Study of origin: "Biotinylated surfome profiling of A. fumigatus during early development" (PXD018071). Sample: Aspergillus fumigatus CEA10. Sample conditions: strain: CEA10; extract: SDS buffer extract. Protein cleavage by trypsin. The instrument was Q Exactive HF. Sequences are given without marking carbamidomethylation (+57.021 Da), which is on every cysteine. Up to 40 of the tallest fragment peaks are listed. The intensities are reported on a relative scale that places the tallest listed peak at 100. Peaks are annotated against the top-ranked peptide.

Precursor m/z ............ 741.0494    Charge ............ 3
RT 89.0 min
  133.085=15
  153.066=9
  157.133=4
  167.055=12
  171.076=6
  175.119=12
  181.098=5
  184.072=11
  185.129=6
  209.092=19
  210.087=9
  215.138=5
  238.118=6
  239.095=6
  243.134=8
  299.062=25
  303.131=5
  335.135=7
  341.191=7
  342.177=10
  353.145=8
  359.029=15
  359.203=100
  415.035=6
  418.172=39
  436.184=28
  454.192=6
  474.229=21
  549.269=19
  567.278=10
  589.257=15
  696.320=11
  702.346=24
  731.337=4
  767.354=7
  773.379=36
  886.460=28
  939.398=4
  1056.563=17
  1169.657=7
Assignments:
y1 +R 175.119
y3 +PS 359.203
y4 +D 474.229
y5 +D 589.257
y6 +L 702.346
y7 +A 773.379
y8 +L 886.460
y10 +GI 1056.563
y11 +L 1169.657
b2 +[-17.0265]-QP 209.092
b4 +GS 353.145
b5 +T 454.192
b6 +L 567.278
b7 +E 696.320
b8 +A 767.354
b10 +GD 939.398
y3-H2O 341.191
y3-NH3 342.177
b4-H2O 335.135
b5-H2O 436.184
b6-H2O 549.269
a2 181.098
a3 238.118
internal LA-CO 157.133
internal LA 185.129
internal TL 215.138
internal LE 243.134
What it could be: {"[-17.0265]-QPGSTLEAGDILGILALDDPSR": "confident, 99%"}
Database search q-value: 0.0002
Organism: Aspergillus fumigatus